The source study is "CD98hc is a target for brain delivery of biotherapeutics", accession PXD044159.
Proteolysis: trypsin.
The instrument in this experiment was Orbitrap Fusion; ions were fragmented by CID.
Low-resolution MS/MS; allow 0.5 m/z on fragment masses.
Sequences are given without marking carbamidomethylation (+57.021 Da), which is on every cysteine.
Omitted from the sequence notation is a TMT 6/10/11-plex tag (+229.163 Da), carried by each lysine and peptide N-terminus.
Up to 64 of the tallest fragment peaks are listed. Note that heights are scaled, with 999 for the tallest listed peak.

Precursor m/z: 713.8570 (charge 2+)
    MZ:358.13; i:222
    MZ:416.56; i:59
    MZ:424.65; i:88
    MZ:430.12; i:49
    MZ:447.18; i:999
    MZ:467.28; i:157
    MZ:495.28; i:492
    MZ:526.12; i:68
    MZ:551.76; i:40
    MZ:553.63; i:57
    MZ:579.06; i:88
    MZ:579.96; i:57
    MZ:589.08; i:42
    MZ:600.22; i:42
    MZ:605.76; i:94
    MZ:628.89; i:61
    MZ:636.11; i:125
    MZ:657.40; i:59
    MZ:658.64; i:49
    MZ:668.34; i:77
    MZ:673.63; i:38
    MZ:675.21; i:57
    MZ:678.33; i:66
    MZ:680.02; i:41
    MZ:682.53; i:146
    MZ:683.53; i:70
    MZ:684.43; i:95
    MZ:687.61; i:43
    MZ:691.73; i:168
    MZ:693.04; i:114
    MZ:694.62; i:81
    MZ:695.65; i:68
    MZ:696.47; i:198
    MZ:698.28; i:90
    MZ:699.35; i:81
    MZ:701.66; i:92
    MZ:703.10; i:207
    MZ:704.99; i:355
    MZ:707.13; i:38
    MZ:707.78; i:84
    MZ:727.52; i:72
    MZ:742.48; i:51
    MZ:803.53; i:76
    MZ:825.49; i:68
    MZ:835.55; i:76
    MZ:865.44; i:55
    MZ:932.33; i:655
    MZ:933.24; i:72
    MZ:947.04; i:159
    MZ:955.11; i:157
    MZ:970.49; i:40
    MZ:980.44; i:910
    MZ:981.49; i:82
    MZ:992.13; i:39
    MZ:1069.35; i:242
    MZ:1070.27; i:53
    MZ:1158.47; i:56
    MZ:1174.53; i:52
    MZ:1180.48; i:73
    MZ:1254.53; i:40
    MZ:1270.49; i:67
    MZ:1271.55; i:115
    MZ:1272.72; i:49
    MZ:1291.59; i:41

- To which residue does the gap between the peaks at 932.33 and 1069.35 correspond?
  They sit 137.02 apart, and that matches histidine (H) (residue mass 137.06).

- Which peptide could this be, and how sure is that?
  QHPCLDGSAGR (confident, 99%)

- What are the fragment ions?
  447.18: y5 | 980.44: b6 | 932.33: y9 | 495.28: b2 | 704.99: precursor-H2O++ | 1069.35: y10 | 358.13: b1 | 467.28: a2 | 981.49: b6 13C | 933.24: y9 13C | 675.21: y7 | 865.44: b5 | 1070.27: y10 13C | 430.12: y5-NH3

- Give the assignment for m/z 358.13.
  m/z 358.13 = b1; the first residue (Q), charge 1+.

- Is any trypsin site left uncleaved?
  There are none.

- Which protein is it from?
  Sodium- and chloride-dependent betaine transporter (SLC6A12, P48065), residues 584 to 594.

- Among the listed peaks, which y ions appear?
  y5, y7, y9 and y10.